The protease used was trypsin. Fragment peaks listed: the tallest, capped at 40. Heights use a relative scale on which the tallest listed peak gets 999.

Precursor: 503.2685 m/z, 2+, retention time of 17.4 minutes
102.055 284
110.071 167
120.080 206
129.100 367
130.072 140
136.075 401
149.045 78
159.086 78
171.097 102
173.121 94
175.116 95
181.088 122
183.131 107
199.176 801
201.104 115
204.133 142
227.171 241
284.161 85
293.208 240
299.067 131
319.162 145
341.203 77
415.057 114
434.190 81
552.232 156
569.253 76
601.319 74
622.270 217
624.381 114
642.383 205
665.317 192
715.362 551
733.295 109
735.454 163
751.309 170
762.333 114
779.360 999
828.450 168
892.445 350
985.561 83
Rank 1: LLNLM(ox)EEK
Estimated probability: 0.99
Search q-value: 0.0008; Observed mass: 1004.522 Da
Peak identities: 552.232 y4 | 665.317 y5 | 779.360 y6 | 892.445 y7 | 601.319 y5-64 | 715.362 y6-64 | 762.333 y6-17 | 828.450 y7-64 | 102.055 immonium E